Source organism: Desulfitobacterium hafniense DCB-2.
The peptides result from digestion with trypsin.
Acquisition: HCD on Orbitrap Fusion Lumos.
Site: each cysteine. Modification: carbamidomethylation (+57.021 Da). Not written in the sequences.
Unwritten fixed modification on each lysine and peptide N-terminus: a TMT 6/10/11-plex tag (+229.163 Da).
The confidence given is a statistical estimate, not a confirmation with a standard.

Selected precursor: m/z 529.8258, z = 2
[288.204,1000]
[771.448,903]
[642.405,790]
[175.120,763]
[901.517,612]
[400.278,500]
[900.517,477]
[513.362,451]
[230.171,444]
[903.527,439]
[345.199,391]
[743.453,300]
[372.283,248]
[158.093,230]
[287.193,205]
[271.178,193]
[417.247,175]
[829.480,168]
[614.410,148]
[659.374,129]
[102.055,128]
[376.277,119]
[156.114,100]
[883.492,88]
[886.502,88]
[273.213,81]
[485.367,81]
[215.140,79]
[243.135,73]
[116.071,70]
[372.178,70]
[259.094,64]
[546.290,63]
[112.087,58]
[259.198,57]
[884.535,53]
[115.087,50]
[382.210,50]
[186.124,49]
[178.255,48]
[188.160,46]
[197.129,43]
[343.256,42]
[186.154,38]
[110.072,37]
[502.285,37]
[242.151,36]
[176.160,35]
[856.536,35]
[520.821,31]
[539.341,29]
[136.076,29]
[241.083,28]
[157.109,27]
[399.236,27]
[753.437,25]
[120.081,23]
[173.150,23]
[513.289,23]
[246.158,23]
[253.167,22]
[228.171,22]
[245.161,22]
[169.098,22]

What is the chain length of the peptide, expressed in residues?
7 residues long.

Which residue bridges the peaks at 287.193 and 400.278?
A difference of 113.085 is observed; it matches leucine or isoleucine (L/I), residue mass 113.084.

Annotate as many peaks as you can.
y2 = 288.204 | b5 = 771.448 | b4 = 642.405 | y1 = 175.120 | b2 = 400.278 | b3 = 513.362 | intact tag = 230.171 | a5 = 743.453 | a2 = 372.283 | y1-17 = 158.093 | b1 = 287.193 | y2-17 = 271.178 | y3 = 417.247 | a4 = 614.410 | y5 = 659.374 | immonium E = 102.055 | a3 = 485.367 | int. IE-28 = 215.140 | int. IE = 243.135 | int. IEE = 372.178 | int. EE = 259.094 | y4 = 546.290 | immonium R-17 = 112.087 | a1 = 259.198 | b6 = 884.535 | a6 = 856.536 | precursor-18^2 = 520.821 | int. EE-18 = 241.083 | y1-18 = 157.109 | y3-18 = 399.236 | b5-18 = 753.437

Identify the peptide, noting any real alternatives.
GIIEELR
Est. probability: 99%

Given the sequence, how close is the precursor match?
The calculated value is m/z 529.8240, and the resulting error is +3.4 ppm.

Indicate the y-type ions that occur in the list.
y1, y2, y3, y4 and y5.

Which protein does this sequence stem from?
DNA topoisomerase (Dhaf_3236, B8G1K2), residues 615 to 621.